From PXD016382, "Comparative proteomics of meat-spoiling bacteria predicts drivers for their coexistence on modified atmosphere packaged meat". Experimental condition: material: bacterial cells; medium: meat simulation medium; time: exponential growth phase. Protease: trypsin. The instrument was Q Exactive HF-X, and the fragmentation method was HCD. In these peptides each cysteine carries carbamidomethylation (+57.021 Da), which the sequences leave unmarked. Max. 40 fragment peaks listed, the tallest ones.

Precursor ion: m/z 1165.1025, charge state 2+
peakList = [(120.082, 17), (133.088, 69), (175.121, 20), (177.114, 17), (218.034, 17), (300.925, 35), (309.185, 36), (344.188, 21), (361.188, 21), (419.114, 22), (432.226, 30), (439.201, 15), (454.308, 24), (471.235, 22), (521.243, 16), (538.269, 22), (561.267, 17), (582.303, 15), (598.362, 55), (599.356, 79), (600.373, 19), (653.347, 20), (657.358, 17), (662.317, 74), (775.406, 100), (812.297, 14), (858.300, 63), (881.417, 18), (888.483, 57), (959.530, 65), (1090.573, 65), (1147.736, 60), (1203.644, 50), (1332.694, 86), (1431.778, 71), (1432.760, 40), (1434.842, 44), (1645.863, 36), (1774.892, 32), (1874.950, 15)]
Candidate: AVNNGVEDVVELMAIITEAGER (99%)
Modifications: none
Peak identities:
175.121	y1
344.188	int(ITE)
361.188	y3
432.226	y4
439.201	b5-NH3
538.269	b6-NH3
561.267	y5
662.317	y6
775.406	y7
881.417	b9-NH3
888.483	y8
959.530	y9
1090.573	y10
1203.644	y11
1332.694	y12
1431.778	y13
1645.863	y15
1774.892	y16